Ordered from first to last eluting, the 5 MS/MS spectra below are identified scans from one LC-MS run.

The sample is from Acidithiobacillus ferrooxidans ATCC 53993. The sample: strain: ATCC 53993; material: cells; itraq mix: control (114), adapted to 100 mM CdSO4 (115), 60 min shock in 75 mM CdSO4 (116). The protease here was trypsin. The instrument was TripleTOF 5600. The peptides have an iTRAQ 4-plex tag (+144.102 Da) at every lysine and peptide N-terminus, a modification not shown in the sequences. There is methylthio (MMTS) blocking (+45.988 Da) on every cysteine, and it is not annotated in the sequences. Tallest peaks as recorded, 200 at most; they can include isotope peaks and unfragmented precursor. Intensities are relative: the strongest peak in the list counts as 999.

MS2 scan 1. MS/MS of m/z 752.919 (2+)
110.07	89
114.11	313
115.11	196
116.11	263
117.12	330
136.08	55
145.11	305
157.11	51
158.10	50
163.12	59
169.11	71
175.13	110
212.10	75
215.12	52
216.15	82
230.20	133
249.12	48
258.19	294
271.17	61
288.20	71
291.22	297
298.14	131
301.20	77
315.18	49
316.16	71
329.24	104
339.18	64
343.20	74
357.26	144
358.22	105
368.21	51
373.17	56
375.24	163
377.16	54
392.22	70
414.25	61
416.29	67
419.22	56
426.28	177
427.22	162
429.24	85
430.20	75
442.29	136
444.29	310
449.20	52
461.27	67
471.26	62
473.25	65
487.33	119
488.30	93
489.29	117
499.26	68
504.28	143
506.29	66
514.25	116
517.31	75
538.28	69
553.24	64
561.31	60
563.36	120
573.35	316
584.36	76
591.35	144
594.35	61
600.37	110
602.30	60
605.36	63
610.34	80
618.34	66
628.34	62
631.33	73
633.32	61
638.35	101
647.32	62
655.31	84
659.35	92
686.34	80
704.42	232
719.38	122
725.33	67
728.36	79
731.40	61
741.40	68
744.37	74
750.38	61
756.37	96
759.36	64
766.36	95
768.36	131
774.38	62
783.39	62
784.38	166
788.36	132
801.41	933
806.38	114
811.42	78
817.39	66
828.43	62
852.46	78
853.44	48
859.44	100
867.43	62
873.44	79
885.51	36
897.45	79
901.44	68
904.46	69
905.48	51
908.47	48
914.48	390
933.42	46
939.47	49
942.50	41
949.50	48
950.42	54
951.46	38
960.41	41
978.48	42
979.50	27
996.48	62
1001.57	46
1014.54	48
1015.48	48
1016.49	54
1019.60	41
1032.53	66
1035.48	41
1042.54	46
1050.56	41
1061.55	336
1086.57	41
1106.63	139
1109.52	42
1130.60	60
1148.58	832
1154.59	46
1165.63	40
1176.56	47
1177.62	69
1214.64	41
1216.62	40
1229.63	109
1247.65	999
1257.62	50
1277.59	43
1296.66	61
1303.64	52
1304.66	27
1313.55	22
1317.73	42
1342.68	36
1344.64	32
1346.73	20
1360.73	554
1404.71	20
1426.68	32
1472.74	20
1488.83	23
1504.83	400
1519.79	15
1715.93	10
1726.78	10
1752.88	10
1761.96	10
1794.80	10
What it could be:
1) IVSFLPAEESLR (99%)
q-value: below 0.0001
Protein match: Lon protease (lon, A0A2W1KHP4)
Protein positions: 106-117
Neutral mass: 1503.823 Da
Peaks accounted for: y11 at 1247.65; y7 at 801.41; y10 at 1148.58; parent at 1504.83; y8 at 914.48; y9 at 1061.55; reporter ion at 117.12; b4-H2O at 573.35; reporter ion at 114.11; b3 at 444.29; b1 at 258.19; reporter ion at 116.11; reporter ion at 115.11; b3-H2O at 426.28; y7-NH3 at 784.38; y3 at 375.24; b4 at 591.35; b2 at 357.26; y4 at 504.28; a1 at 230.20; y11-H2O at 1229.63; y6-H2O at 686.34; y8-NH3 at 897.45; y2 at 288.20; a3 at 416.29; y7-H2O at 783.39; y5 at 633.32; y2-NH3 at 271.17; y10-H2O at 1130.60; b8 at 1001.57

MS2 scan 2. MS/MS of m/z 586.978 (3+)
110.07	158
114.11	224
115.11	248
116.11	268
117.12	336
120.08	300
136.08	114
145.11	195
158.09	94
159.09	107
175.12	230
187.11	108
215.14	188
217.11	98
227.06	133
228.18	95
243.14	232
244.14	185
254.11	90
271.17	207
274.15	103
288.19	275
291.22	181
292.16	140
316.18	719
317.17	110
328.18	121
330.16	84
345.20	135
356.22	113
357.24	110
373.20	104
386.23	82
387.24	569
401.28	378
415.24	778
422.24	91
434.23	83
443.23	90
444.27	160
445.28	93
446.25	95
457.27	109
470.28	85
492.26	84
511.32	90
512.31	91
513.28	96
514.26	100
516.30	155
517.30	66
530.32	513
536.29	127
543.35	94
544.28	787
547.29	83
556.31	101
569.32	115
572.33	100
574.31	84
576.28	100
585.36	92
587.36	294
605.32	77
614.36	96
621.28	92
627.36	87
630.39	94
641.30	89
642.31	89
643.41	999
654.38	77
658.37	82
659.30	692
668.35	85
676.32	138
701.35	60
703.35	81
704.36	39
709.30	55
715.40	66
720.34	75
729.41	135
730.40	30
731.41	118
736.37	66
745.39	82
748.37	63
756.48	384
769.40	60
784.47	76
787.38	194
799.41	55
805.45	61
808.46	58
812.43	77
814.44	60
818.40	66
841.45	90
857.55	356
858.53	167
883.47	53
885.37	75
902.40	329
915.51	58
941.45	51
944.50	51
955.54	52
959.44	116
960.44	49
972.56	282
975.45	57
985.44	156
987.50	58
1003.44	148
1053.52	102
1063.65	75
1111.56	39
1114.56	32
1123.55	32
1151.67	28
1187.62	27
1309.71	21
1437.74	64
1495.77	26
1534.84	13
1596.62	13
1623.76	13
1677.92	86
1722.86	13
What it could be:
1) GNVEDQDTLLELIR (99%)
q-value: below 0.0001
Protein match: Magnesium and cobalt efflux protein CorC (DN052_04660, A0A2W1K6K3)
Protein positions: 24-37
Neutral mass: 1757.912 Da
Peaks accounted for: y5 at 643.41; b4 at 544.28; b3 at 415.24; b2 at 316.18; b5 at 659.30; a3 at 387.24; y4 at 530.32; y6 at 756.48; y3 at 401.28; y7 at 857.55; reporter ion at 117.12; b7 at 902.40; y8 at 972.56; reporter ion at 116.11; reporter ion at 115.11; y1 at 175.12; reporter ion at 114.11; y2-NH3 at 271.17; whole tag at 145.11; b6 at 787.38; internal TL at 215.14; b8-H2O at 985.44; b8 at 1003.44; internal TLLE at 457.27; y1-NH3 at 158.09; y4-H2O at 512.31; b5-H2O at 641.30; internal DTL at 330.16; b7-NH3 at 885.37; y8-NH3 at 955.54

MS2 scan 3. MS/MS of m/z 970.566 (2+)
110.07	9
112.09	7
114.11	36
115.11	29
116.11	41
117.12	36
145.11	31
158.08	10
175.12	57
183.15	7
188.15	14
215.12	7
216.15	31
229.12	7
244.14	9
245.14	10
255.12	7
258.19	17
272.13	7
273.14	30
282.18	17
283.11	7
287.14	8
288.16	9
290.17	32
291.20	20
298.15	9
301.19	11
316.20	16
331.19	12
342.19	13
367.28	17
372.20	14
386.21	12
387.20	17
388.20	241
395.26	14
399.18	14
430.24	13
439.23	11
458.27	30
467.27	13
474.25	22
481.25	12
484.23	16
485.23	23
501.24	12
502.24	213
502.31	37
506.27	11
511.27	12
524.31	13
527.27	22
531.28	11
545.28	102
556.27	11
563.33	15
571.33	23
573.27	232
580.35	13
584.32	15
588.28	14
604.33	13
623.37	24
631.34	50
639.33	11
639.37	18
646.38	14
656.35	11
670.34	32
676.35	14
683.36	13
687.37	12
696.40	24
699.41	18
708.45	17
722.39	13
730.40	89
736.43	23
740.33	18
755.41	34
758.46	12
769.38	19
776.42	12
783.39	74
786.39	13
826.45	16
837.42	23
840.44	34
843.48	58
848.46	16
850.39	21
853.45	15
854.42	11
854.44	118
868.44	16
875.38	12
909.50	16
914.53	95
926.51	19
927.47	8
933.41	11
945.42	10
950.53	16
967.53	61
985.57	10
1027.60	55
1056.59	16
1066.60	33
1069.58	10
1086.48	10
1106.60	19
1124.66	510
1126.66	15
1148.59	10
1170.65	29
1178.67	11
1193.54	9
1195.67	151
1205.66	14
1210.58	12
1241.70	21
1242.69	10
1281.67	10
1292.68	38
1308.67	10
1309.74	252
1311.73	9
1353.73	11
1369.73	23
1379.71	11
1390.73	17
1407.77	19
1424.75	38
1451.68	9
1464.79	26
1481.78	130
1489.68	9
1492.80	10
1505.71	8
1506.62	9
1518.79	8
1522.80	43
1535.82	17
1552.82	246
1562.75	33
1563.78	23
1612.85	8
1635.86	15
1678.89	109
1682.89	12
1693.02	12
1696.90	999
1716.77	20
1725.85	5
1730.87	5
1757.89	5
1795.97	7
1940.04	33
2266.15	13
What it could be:
1) IAELQANANILNGLVSR (90%)
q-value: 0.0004
Protein match: Peptidase M23 (DN052_05645, A0A2W1KKW9)
Protein positions: 227-243
Neutral mass: 1939.117 Da
Peaks accounted for: y1 at 175.12; reporter ion at 116.11; reporter ion at 114.11; reporter ion at 117.12; b3 at 458.27; reporter ion at 115.11; y11 at 1170.65; y14-H2O at 1464.79; y13 at 1369.73; y12 at 1241.70; b5 at 699.41; b1 at 258.19; y10 at 1056.59; y16 at 1682.89; y7 at 758.46; y9 at 985.57; b9 at 1069.58; y2-H2O at 244.14

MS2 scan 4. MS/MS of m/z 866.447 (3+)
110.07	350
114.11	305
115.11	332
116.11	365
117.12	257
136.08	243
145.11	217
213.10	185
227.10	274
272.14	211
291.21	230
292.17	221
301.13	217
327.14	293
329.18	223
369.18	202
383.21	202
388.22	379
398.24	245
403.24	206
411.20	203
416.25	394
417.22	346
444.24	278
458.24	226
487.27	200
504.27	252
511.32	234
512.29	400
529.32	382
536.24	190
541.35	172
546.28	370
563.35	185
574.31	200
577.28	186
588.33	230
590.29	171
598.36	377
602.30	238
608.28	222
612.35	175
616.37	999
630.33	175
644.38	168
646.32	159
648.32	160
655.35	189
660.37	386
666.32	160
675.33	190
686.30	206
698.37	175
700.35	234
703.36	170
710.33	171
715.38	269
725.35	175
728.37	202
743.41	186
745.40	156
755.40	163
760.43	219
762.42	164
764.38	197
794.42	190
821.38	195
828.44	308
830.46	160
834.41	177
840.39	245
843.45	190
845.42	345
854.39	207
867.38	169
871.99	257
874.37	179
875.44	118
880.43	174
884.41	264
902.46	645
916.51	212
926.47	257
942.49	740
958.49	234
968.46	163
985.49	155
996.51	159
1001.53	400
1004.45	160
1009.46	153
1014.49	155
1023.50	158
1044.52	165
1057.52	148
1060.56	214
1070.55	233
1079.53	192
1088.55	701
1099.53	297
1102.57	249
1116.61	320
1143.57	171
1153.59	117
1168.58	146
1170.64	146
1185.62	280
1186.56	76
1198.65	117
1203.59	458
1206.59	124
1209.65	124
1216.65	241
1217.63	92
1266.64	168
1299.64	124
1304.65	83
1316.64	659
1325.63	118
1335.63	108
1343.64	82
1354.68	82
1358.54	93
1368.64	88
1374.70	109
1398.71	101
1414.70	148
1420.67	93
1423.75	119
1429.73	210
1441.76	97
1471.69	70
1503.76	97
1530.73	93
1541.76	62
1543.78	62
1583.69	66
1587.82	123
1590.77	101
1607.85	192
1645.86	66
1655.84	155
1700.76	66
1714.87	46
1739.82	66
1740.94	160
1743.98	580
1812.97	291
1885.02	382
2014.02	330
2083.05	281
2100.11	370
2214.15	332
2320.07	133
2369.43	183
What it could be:
1) ALSLSPDNPEILDSVGWLYHAR (90%)
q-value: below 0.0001
Protein match: Tetratricopeptide repeat protein (DN052_10125, A0A2W1K2X4)
Protein positions: 467-488
Neutral mass: 2596.319 Da
Peaks accounted for: b5 at 616.37; b8 at 942.49; y9 at 1088.55; y11 at 1316.64; y7 at 902.46; y10 at 1203.59; y8 at 1001.53; b3 at 416.25; b5-H2O at 598.36; y4 at 546.28; reporter ion at 116.11; Imm-H at 110.07; reporter ion at 115.11; b7 at 828.44; reporter ion at 114.11; y12 2+ at 715.38; reporter ion at 117.12; b3-H2O at 398.24; y10 2+ at 602.30; b4-H2O at 511.32; y9-H2O at 1070.55; y12 at 1429.73; y3 at 383.21; y14 at 1655.84; b10 at 1168.58; y11-NH3 at 1299.64; y10-NH3 at 1186.56; y13-NH3 at 1541.76

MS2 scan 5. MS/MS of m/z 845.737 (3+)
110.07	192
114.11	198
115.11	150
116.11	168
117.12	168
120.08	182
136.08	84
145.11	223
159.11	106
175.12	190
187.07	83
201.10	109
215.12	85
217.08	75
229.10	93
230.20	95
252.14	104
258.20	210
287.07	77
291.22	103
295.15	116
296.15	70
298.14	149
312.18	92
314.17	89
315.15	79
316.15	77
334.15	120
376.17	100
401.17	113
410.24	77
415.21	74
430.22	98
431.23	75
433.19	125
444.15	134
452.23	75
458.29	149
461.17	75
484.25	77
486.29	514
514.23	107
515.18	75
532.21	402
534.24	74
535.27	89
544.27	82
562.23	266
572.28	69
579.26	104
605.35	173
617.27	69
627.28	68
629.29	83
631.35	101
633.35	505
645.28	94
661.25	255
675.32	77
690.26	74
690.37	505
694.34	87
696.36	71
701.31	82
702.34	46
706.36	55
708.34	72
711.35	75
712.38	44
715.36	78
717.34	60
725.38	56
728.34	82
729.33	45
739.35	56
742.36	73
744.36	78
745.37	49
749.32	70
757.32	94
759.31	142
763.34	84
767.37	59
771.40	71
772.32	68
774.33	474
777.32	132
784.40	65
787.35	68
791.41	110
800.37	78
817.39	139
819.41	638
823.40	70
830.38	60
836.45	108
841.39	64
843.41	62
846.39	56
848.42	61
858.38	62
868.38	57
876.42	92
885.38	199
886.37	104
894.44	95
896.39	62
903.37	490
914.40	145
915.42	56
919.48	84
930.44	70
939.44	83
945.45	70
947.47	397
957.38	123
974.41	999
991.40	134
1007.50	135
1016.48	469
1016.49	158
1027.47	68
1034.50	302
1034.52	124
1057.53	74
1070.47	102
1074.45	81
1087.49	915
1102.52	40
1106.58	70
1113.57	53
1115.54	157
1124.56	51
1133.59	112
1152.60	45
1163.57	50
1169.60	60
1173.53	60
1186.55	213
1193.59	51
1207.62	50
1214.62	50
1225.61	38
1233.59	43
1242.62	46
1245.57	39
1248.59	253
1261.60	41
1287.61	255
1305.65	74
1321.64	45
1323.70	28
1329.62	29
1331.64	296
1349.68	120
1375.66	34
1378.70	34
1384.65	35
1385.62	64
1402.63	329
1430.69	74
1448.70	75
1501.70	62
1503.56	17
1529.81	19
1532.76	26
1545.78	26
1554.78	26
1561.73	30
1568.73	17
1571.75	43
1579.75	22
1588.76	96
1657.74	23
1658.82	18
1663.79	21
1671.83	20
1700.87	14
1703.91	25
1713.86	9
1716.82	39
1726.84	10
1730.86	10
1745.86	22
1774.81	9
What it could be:
1) LPMFGEQSVDTVIAELEACHR (99%)
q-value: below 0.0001
Protein match: Ribulose bisphosphate carboxylase small subunit (cbbS-2, B7JB29)
Protein positions: 61-81
Neutral mass: 2534.189 Da
Peaks accounted for: y8 at 974.41; y9 at 1087.49; b6 at 819.41; b3 at 486.29; b4 at 633.35; b5 at 690.37; y7 at 903.37; y6 at 774.33; y18-H2O 2+ at 1016.48; y4 at 532.21; b7 at 947.47; y12 at 1402.63; b11-H2O at 1331.64; internal PMFGE at 562.23; y5 at 661.25; y11 at 1287.61; b10 at 1248.59; y10 at 1186.55; b1 at 258.20; y7-H2O at 885.38; reporter ion at 114.11; Imm-H at 110.07; y1 at 175.12; Imm-F at 120.08; reporter ion at 116.11; reporter ion at 117.12; b8-H2O at 1016.49; reporter ion at 115.11; a3 at 458.29; y3-NH3 at 444.15; internal PMFG at 433.19; b8 at 1034.52; y8-NH3 at 957.38; b11 at 1349.68; y2-NH3 at 295.15; b9 at 1133.59; y7-NH3 at 886.37; y9-NH3 at 1070.47; y14 at 1588.76; a1 at 230.20; y6-NH3 at 757.32; y2 at 312.18; a7 at 919.48; internal VDT at 316.15; internal DT at 217.08; y4-NH3 at 515.18; y3 at 461.17; b12 at 1448.70; internal VDTV at 415.21; b12-H2O at 1430.69; y13-H2O 2+ at 742.36; b7-NH3 at 930.44; y12-NH3 at 1385.62; y13 at 1501.70; a11 at 1321.64; y15 at 1716.82; y12-H2O at 1384.65